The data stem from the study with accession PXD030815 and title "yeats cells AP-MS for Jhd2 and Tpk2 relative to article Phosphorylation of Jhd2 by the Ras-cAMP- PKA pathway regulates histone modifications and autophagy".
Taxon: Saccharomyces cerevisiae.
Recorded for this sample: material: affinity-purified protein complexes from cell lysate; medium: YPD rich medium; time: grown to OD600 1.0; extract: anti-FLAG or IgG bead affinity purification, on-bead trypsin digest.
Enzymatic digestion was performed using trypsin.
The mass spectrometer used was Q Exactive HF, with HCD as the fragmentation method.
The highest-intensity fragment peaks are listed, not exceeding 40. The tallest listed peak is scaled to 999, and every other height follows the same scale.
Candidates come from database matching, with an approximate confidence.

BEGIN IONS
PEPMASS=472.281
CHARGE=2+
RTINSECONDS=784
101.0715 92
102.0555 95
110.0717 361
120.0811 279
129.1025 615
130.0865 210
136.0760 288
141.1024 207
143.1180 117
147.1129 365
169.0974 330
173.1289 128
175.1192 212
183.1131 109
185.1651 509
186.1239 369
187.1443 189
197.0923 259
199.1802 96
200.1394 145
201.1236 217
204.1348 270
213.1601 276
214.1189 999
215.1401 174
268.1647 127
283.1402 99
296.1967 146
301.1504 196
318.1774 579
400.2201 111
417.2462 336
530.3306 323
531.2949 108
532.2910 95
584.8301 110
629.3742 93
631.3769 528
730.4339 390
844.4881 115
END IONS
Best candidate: VNVTLVNGK (firm)
Mods: none | Theoretical neutral mass: 942.5498 Da | Explained intensity: 67% | Bonds covered: 8 of 8 | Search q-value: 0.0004 | Taxon: Saccharomyces cerevisiae | Cleavage: one end was not made by the enzyme
Annotated peaks: 129.1025 -> y1-H2O+, 130.0865 -> y1-NH3+, 147.1129 -> y1+, 173.1289 -> VT-CO internal, 183.1131 -> VT-H2O internal, 185.1651 -> LV-CO internal, 186.1239 -> a2+, 187.1443 -> TL-CO internal, 197.0923 -> b2-NH3+, 201.1236 -> VT internal, 204.1348 -> y2+, 213.1601 -> LV internal, 214.1189 -> b2+, 215.1401 -> TL internal, 301.1504 -> y3-NH3+, 318.1774 -> y3+, 400.2201 -> y4-NH3+, 417.2462 -> y4+, 530.3306 -> y5+, 631.3769 -> y6+, 844.4881 -> y8+